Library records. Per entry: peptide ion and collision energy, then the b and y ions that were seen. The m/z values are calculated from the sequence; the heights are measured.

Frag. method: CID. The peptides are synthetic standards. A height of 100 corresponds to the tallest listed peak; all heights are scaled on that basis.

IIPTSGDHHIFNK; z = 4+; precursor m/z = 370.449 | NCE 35
131.081 1 <y2^2+>; 147.113 1 <y1>; 227.175 100 <b2>
261.156 1 <y2>; 261.158 1 <y4^2+>; 265.814 4 <y6^3+>
304.156 1 <y7^3+>; 323.163 2 <y8^3+>; 329.687 4 <y5^2+>
352.174 3 <y9^3+>; 357.858 1 <b10^3+>; 385.856 1 <y10^3+>
398.217 19 <y6^2+>; 406.880 12 <b11^3+>; 408.224 1 <y3>
425.276 1 <b4>; 455.902 20 <y12^3+>; 479.741 1 <b9^2+>
484.241 4 <y8^2+>; 512.308 1 <b5>; 521.308 1 <y4>
527.757 14 <y9^2+>; 536.283 1 <b10^2+>; 569.329 1 <b6>
578.281 4 <y10^2+>; 609.817 1 <b11^2+>; 626.807 1 <y11^2+>
658.367 1 <y5>; 666.838 1 <b12^2+>; 684.356 1 <b7>
795.426 1 <y6>; 821.415 1 <b8>

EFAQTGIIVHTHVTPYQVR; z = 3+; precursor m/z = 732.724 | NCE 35
274.187 1 <y2>; 277.118 7 <b2>; 283.158 1 <y4^2+>
331.685 4 <y5^2+>; 348.155 7 <b3>; 382.208 2 <y6^2+>
402.246 1 <y3>; 476.214 6 <b4>; 500.272 6 <y8^2+>
548.793 1 <b10^2+>; 550.796 13 <y9^2+>; 565.309 3 <y4>
577.262 10 <b5>; 599.317 17 <b11^2+>; 619.325 63 <y10^2+>
662.362 51 <y5>; 667.846 9 <b12^2+>; 668.860 82 <y11^2+>
717.380 19 <b13^2+>; 725.402 68 <y12^2+>; 747.367 4 <b7>
763.410 63 <y6>; 860.451 3 <b8>; 862.478 100 <y7>
897.962 1 <b16^2+>; 959.520 5 <b9>; 961.992 38 <b17^2+>
999.537 12 <y8>; 1096.579 3 <b10>; 1100.585 5 <y9>
1197.626 2 <b11>; 1237.644 3 <y10>; 1334.685 1 <b12>
1336.712 1 <y11>

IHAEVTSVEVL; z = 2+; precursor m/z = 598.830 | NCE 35
231.170 4 <y2>; 251.150 1 <b2>; 322.187 1 <b3>
326.177 1 <b6^2+>; 360.213 2 <y3>; 419.227 1 <b8^2+>
451.230 1 <b4>; 459.281 1 <y4>; 483.748 28 <b9^2+>
533.282 100 <b10^2+>; 546.313 2 <y5>; 550.298 5 <b5>
647.361 3 <y6>; 651.346 3 <b6>; 738.378 2 <b7>
746.429 1 <y7>; 837.446 9 <b8>; 875.472 1 <y8>
946.509 1 <y9>; 966.489 35 <b9>; 1065.557 5 <b10>
1083.568 1 <y10>

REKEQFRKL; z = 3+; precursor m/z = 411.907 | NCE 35
132.102 6 <y1>; 260.197 11 <y2>; 272.148 27 <b4^2+>
282.187 7 <y4^2+>; 286.151 33 <b2>; 336.177 11 <b5^2+>
346.216 25 <y5^2+>; 414.246 9 <b3>; 416.298 8 <y3>
474.785 16 <y7^2+>; 487.762 36 <b7^2+>; 539.306 6 <y8^2+>
543.289 67 <b4>; 551.809 100 <b8^2+>; 563.366 56 <y4>
671.347 5 <b5>; 691.425 26 <y5>; 818.416 2 <b6>
820.468 5 <y6>; 948.562 1 <y7>; 974.517 1 <b7>
1077.605 1 <y8>

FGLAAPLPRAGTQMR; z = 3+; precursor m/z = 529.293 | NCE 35
175.119 1 <y1>; 205.097 9 <b2>; 217.613 1 <y3^2+>
268.136 1 <y4^2+>; 306.159 1 <y2>; 318.181 16 <b3>
332.166 1 <y6^2+>; 389.218 14 <b4>; 434.218 1 <y3>
458.743 4 <y8^2+>; 460.255 36 <b5>; 497.795 3 <b10^2+>
515.285 1 <y9^2+>; 526.306 1 <b11^2+>; 535.266 1 <y4>
557.308 1 <b6>; 576.830 1 <b12^2+>; 592.287 1 <y5>
634.848 100 <y12^2+>; 640.859 1 <b13^2+>; 663.324 1 <y6>
670.392 2 <b7>; 691.390 29 <y13^2+>; 706.379 1 <b14^2+>
719.901 21 <y14^2+>; 767.445 1 <b8>; 819.425 1 <y7>
916.478 1 <y8>; 1029.562 1 <y9>; 1126.615 1 <y10>

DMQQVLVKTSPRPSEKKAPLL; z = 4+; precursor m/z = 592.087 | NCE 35
245.186 1 <y2>; 247.075 2 <b2>; 271.189 1 <y5^2+>
328.203 1 <y9^3+>; 335.237 1 <y6^2+>; 342.239 1 <y3>
375.133 1 <b3>; 380.236 1 <y10^3+>; 412.587 1 <y11^3+>
413.276 1 <y4>; 441.598 1 <y12^3+>; 443.274 1 <y8^2+>
471.758 1 <b8^2+>; 475.280 1 <y13^3+>; 494.270 1 <b13^3+>
503.192 1 <b4>; 517.979 3 <y14^3+>; 522.281 1 <b9^2+>
523.280 1 <b14^3+>; 541.371 1 <y5>; 551.002 2 <y15^3+>
565.797 1 <b10^2+>; 566.294 1 <b15^3+>; 588.696 1 <y16^3+>
602.260 1 <b5>; 614.324 1 <b11^2+>; 618.377 6 <y11^2+>
651.691 1 <b17^3+>; 661.893 2 <y12^2+>; 664.405 11 <y18^3+>
669.466 1 <y6>; 675.370 1 <b18^3+>; 692.374 1 <b12^2+>
707.721 100 <b19^3+>; 712.417 3 <y13^2+>; 715.344 1 <b6>
745.416 2 <b20^3+>; 776.464 1 <y14^2+>; 784.417 1 <b14^2+>
798.508 1 <y7>; 814.413 1 <b7>; 825.999 1 <y15^2+>
848.938 1 <b15^2+>; 882.541 1 <y16^2+>; 885.540 1 <y8>
912.985 1 <b16^2+>; 932.075 1 <y17^2+>; 942.508 1 <b8>
977.033 1 <b17^2+>; 982.593 1 <y9>; 1012.552 1 <b18^2+>
1043.555 1 <b9>; 1060.134 1 <y19^2+>; 1117.620 1 <b20^2+>
1130.587 1 <b10>; 1235.747 1 <y11>; 1423.827 1 <y13>

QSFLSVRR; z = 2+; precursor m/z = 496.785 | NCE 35
175.119 80 <y1>; 216.098 15 <b2>; 259.164 4 <y4^2+>
315.706 7 <y5^2+>; 331.220 10 <y2>; 363.166 20 <b3>
389.240 40 <y6^2+>; 409.730 16 <b7^2+>; 430.288 18 <y3>
432.756 31 <y7^2+>; 476.250 8 <b4>; 517.320 37 <y4>
563.282 2 <b5>; 630.405 24 <y5>; 662.351 3 <b6>
777.473 15 <y6>; 818.452 100 <b7>; 864.505 7 <y7>

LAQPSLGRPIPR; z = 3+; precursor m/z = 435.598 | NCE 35
175.119 1 <y1>; 185.128 8 <b2>; 193.132 1 <y3^2+>
241.658 1 <y4^2+>; 272.172 1 <y2>; 313.187 9 <b3>
319.708 1 <y5^2+>; 348.219 7 <y6^2+>; 385.256 1 <y3>
404.761 1 <y7^2+>; 410.240 1 <b4>; 412.243 1 <b8^2+>
448.277 2 <y8^2+>; 460.769 1 <b9^2+>; 482.309 1 <y4>
496.804 100 <y9^2+>; 497.272 100 <b5>; 517.311 1 <b10^2+>
560.833 35 <y10^2+>; 565.838 1 <b11^2+>; 596.352 8 <y11^2+>
610.356 1 <b6>; 667.377 1 <b7>; 695.431 1 <y6>
823.478 1 <b8>

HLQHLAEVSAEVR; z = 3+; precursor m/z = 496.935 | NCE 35
175.119 4 <y1>; 190.108 1 <b3^2+>; 202.119 1 <y3^2+>
251.150 7 <b2>; 258.638 16 <b4^2+>; 274.187 22 <y2>
281.153 3 <y5^2+>; 315.180 36 <b5^2+>; 330.687 5 <y6^2+>
350.698 53 <b6^2+>; 379.209 3 <b3>; 395.209 3 <y7^2+>
403.230 18 <y3>; 415.219 92 <b7^2+>; 430.727 8 <y8^2+>
464.754 55 <b8^2+>; 474.267 36 <y4>; 508.270 14 <b9^2+>
516.268 49 <b4>; 543.788 8 <b10^2+>; 561.299 100 <y5>
608.309 23 <b11^2+>; 619.828 3 <y11^2+>; 629.352 13 <b5>
657.844 3 <b12^2+>; 660.367 40 <y6>; 676.370 10 <y12^2+>
700.389 9 <b6>; 789.410 42 <y7>; 829.432 16 <b7>
860.447 34 <y8>; 928.500 2 <b8>; 973.531 2 <y9>
1015.532 1 <b9>; 1086.569 1 <b10>; 1110.590 1 <y10>

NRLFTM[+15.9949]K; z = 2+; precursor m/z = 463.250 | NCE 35
147.113 27 <y1>; 266.156 1 <b4^2+>; 271.151 24 <b2>
294.148 32 <y2>; 328.178 2 <y5^2+>; 384.235 34 <b3>
390.197 13 <b6^2+>; 395.196 42 <y3>; 406.228 23 <y6^2+>
531.304 75 <b4>; 542.264 14 <y4>; 632.352 69 <b5>
655.348 31 <y5>; 779.387 100 <b6>; 811.449 1 <y6>